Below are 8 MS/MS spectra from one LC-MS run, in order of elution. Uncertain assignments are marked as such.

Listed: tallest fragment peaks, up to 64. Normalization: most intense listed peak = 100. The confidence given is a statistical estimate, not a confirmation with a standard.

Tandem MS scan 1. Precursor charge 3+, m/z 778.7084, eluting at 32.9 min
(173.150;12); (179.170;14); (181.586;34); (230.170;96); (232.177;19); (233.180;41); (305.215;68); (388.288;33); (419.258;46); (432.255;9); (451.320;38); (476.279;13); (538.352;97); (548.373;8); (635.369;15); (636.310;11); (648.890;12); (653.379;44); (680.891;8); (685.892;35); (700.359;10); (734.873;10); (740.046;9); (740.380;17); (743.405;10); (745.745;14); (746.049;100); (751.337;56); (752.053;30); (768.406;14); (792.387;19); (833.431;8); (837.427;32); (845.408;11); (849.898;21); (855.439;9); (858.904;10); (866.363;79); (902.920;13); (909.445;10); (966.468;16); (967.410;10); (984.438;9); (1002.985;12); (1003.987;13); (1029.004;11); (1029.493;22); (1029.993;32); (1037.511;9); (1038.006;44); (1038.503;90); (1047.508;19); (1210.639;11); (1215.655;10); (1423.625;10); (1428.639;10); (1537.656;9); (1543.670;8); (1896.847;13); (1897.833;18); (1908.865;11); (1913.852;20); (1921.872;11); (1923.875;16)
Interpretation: (+304.21)-NGC(+57.02)DDTK(+304.21)S(+79.97)DDSK(+304.21) (prob. 98%)
Fragment ions:
parent-H3PO4+++: 746.049
y2: 538.352
b5: 866.363
whole tag: 305.215
b4: 751.337
b1: 419.258
y3: 653.379
y1: 451.320
y7-H3PO4++: 685.892
y5-H3PO4: 837.427
y8++: 792.387
y11-H2O: 1897.833
y3-H2O: 635.369
y4: 768.406
b2: 476.279
b3: 636.310
b6: 967.410
y8-H3PO4++: 743.405
y11-H3PO4++: 909.445
b7++: 700.359

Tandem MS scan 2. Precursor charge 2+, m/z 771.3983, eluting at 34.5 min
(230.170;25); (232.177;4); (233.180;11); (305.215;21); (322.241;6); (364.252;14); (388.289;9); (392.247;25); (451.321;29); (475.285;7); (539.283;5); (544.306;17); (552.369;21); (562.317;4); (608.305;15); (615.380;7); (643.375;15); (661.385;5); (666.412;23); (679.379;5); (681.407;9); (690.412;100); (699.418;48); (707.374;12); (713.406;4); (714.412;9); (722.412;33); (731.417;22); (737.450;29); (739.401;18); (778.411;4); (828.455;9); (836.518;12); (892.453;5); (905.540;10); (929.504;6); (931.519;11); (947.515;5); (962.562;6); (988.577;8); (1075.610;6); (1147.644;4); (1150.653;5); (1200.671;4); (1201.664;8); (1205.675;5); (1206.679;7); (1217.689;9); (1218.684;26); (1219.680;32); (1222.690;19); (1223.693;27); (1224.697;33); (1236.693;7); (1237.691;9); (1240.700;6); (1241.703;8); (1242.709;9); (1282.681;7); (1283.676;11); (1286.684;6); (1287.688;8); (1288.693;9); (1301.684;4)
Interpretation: (+304.21)-SM(+15.99)S(+79.97)VANTK(+304.21) (prob. 98%)
Fragment ions:
parent-H3PO4++: 722.412
y1: 451.321
y4: 737.450
b1: 392.247
y3: 666.412
whole tag: 305.215
y2: 552.369
parent-CH4SO++: 739.401
b3-H3PO4: 608.305
a1: 364.252
y5: 836.518
b4-H3PO4: 707.374
y6-H3PO4: 905.540
b2-CH4SO: 475.285
b2: 539.283
b6-H3PO4: 892.453
b5-H3PO4: 778.411

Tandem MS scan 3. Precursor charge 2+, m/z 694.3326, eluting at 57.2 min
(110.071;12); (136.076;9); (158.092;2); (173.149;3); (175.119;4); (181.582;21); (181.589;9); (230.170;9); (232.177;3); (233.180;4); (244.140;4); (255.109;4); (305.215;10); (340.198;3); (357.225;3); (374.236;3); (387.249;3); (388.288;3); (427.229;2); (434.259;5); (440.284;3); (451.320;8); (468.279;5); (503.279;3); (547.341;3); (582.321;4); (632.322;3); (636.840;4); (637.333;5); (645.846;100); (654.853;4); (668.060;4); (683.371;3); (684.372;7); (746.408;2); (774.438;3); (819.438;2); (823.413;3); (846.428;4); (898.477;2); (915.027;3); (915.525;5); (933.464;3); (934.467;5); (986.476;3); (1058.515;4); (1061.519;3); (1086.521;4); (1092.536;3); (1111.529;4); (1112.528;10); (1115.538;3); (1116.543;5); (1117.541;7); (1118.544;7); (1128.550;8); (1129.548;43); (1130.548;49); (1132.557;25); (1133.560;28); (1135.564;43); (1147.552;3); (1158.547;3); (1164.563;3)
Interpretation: (+304.21)-YNTYSIS(+79.97)R (prob. 90%)
Fragment ions:
whole tag: 305.215
immonium Y: 136.076
b1: 468.279
y1: 175.119
y2-H3PO4: 244.140
b4: 846.428
b2: 582.321
b3: 683.371
y3-H3PO4: 357.225
b5: 933.464
a1: 440.284
y1-NH3: 158.092

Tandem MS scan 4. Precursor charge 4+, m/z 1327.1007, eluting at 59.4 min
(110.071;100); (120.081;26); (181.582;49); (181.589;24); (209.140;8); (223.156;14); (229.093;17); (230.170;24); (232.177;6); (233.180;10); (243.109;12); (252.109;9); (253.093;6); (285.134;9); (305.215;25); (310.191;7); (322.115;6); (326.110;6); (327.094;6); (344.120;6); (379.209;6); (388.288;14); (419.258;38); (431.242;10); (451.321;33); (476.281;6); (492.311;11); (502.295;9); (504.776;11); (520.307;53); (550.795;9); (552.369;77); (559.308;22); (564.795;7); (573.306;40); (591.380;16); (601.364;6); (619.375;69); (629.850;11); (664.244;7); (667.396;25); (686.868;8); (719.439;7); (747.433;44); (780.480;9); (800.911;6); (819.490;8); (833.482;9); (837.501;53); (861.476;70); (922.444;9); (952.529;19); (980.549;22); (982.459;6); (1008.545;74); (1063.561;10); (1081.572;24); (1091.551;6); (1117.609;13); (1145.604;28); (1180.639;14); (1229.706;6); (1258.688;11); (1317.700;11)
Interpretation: (+304.21)-NTVQNFHINNNNDNNNDNNNTQQLQHNNNS(+79.97)DHVEDGLDTK(+304.21) (prob. 80%) or (+304.21)-NTVQNFHINNNNDNNNDNNNT(+79.97)QQLQHNNNSDHVEDGLDTK(+304.21) (prob. 15%)
Fragment ions under the best match:
immonium H: 110.071
y2: 552.369
b6: 1008.545
b5: 861.476
b3: 619.375
y5: 837.501
b2: 520.307
b4: 747.433
b7++: 573.306
b1: 419.258
y1: 451.321
b7: 1145.604
immonium F: 120.081
whole tag: 305.215
y3: 667.396
y7: 1081.572
a6: 980.549
y6: 952.529
int(NN): 229.093
a3: 591.380
y8: 1180.639
a7: 1117.609
int(QN): 243.109
b8++: 629.850
b8: 1258.688
y9: 1317.700
a2: 492.311
y7-H2O: 1063.561
y4: 780.480
int(FH): 285.134
int(HN): 252.109
b2-H2O: 502.295
y14-H3PO4++: 922.444
a5: 833.482
b9++: 686.868
y5-H2O: 819.490
a4: 719.439
b7-NH3++: 564.795
b3-H2O: 601.364
int(DH): 253.093
b11++: 800.911
int(NND): 344.120
int(LQH): 379.209

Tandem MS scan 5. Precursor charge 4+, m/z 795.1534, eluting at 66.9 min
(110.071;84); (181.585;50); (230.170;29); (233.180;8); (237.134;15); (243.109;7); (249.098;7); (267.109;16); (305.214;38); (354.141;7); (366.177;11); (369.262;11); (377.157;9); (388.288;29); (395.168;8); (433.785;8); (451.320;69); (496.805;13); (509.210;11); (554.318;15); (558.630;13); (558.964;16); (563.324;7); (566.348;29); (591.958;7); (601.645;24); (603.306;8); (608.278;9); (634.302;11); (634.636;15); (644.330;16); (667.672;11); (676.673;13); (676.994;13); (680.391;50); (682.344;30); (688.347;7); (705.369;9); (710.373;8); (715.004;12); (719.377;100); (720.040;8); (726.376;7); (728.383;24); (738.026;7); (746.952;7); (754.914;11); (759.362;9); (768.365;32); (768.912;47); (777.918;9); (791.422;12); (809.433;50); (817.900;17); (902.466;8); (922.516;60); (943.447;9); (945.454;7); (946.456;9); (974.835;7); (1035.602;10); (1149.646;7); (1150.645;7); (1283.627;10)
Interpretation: (+304.21)-K(+304.21)EGS(+79.97)DNTDVHEQNILENDK(+304.21) (prob. 99%)
Fragment ions:
b8-H3PO4++: 719.377
immonium H: 110.071
y1: 451.320
y5: 922.516
y3: 680.391
y4: 809.433
b9-H3PO4++: 768.912
whole tag: 305.214
b8++: 768.365
y2: 566.348
b9++: 817.900
int(HE): 267.109
b11+++ M+1: 634.636
int(VH): 237.134
b5-H3PO4++: 554.318
b12+++: 676.994
b4-H3PO4++: 496.805
b13+++: 715.004
y4-H2O: 791.422
int(HEQN): 509.210
int(VHE): 366.177
b1++: 369.262
b11+++: 634.302
y6: 1035.602
b8-H2O++: 759.362
int(HEQ-H2O): 377.157
b5++: 603.306
int(HEQ): 395.168
b2++: 433.785
y7 M+1: 1150.645
int(QN): 243.109
int(HE-H2O): 249.098
y7: 1149.646

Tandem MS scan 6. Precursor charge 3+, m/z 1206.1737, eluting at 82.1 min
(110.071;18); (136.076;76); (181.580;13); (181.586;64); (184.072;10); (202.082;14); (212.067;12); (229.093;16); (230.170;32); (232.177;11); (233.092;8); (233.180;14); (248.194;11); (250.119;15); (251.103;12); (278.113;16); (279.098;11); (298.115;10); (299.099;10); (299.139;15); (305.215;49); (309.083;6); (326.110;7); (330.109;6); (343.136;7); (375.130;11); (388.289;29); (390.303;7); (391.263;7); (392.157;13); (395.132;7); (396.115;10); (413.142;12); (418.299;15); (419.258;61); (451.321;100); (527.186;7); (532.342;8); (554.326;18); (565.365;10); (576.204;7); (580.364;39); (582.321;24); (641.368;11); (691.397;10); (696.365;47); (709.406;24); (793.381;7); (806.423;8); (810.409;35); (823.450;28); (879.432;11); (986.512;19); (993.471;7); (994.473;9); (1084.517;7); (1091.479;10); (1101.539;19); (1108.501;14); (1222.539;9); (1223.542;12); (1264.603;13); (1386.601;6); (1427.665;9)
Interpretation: (+304.21)-NYNNS(+79.97)NDNYNSNNNYYYDYNEEK(+304.21) (prob. 98%)
Fragment ions:
y1: 451.321
immonium Y: 136.076
b1: 419.258
whole tag: 305.215
b3: 696.365
y2: 580.364
b4: 810.409
y4: 823.450
b2: 582.321
y3: 709.406
y5: 986.512
y6: 1101.539
a2: 554.326
int(NN): 229.093
int(YN): 278.113
int(YN-CO): 250.119
b7-H3PO4: 1108.501
int(NS): 202.082
int(YNN): 392.157
y7: 1264.603
int(YD-CO): 251.103
b8-H3PO4 M+1: 1223.542
b5-H3PO4: 879.432
int(YD): 279.098
y3-H2O: 691.397
int(NS-H2O): 184.072
y8: 1427.665
b8-H3PO4: 1222.539
b6-H3PO4 M+1: 994.473
y4-NH3: 806.423
b6-H3PO4: 993.471
a1: 391.263
int(NNN): 343.136
b4-NH3: 793.381
y6-NH3: 1084.517

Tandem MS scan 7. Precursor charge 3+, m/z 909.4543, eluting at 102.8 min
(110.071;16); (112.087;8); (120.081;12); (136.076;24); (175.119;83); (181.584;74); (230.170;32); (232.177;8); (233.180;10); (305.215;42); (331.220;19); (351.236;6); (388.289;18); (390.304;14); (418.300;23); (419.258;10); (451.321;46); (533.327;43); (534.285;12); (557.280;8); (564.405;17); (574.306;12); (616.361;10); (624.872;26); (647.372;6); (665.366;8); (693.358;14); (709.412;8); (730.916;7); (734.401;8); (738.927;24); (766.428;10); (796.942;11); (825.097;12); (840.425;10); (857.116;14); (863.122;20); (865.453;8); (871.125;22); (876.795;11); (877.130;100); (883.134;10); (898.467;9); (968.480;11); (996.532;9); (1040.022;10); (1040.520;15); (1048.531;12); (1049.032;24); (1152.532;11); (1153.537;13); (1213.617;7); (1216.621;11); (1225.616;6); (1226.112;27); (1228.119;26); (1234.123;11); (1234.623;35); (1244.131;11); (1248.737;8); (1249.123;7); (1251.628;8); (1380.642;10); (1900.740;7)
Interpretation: (+304.21)-IDC(+57.02)FQS(+79.97)DIDK(+304.21)LENERR (prob. 99%)
Fragment ions:
y1: 175.119
b2: 533.327
whole tag: 305.215
y7++: 624.872
y14-H3PO4++ M+1: 1049.032
y9++: 738.927
b1: 418.300
y2: 331.220
a1: 390.304
b3: 693.358
b7-H3PO4 M+1: 1153.537
y4: 574.306
y14-H3PO4++: 1048.531
immonium F: 120.081
b5: 968.480
parent-H3PO4+++: 876.795
b7-H3PO4: 1152.532
y7-NH3++: 616.361
b9-H3PO4: 1380.642
b4: 840.425
immonium R-NH3: 112.087
y7: 1248.737
y4-NH3: 557.280
a3: 665.366

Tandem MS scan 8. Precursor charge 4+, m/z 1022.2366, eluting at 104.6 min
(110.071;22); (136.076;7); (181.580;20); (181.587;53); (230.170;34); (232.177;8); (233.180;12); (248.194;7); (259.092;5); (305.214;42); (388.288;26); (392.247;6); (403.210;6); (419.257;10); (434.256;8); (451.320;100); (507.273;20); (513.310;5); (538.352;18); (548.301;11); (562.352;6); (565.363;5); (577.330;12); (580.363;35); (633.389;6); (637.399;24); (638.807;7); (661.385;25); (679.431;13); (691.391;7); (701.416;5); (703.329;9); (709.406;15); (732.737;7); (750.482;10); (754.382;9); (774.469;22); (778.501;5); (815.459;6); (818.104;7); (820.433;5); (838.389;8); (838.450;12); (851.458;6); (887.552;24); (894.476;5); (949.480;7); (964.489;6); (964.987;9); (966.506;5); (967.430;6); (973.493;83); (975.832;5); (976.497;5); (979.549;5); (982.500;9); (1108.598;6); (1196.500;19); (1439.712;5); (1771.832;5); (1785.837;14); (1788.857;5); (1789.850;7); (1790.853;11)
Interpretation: (+304.21)-ENIILHEIDK(+304.21)S(+79.97)S(+79.97)ENQEVEEDQEEEK(+304.21) (prob. 99%)
Fragment ions:
y1: 451.320
whole tag: 305.214
y2: 580.363
b3: 661.385
b5: 887.552
immonium H: 110.071
b4: 774.469
y3: 709.406
b7++: 577.330
y4: 838.450
b2: 548.301
b1: 434.256
b9++: 691.391
y5-NH3: 949.480
a3: 633.389
y2-H2O: 562.352
y5: 966.506
y4-H2O: 820.433

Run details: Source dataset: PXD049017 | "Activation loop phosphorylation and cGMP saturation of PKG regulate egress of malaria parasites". Organism: Plasmodium falciparum 3D7. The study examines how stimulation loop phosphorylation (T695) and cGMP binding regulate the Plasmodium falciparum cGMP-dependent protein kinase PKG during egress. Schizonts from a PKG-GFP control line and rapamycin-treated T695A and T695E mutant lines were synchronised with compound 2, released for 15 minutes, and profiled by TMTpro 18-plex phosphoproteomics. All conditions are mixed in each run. For digestion, trypsin was used. MS/MS on Orbitrap Eclipse, fragmentation by HCD.